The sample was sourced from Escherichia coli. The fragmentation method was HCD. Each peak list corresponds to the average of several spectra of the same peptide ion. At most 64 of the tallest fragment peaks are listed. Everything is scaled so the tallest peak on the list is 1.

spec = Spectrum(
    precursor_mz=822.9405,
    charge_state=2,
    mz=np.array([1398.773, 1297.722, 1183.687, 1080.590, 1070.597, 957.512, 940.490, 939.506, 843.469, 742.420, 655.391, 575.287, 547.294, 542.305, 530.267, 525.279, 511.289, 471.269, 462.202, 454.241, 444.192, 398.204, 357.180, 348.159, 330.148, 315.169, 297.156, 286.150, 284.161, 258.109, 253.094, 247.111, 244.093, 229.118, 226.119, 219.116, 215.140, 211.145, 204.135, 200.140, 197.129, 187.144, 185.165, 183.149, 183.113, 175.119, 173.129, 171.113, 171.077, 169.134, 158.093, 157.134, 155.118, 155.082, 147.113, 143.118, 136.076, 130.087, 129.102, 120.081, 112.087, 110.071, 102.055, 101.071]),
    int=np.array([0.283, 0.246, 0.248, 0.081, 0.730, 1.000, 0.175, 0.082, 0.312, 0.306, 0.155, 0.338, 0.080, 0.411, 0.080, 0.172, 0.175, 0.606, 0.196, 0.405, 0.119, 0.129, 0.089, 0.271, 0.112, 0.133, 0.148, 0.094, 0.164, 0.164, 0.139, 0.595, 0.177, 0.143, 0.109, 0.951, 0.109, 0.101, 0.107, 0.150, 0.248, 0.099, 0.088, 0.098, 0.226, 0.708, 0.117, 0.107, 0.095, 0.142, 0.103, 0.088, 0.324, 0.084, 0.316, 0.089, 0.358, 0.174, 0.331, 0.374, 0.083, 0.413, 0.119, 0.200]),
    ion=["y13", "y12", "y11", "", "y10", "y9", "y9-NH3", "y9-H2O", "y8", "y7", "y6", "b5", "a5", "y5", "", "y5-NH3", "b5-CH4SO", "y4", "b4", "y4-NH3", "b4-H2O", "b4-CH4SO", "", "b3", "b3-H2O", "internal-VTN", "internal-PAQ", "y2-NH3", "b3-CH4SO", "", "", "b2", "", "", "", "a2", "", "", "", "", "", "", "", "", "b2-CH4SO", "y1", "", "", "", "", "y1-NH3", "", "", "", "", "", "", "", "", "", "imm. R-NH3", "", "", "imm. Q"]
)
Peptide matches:
#1 M[+15.9949]VTNLINTSIAPAQR	near certain, 99%
Modifications: oxidation on M1 | Species: Escherichia coli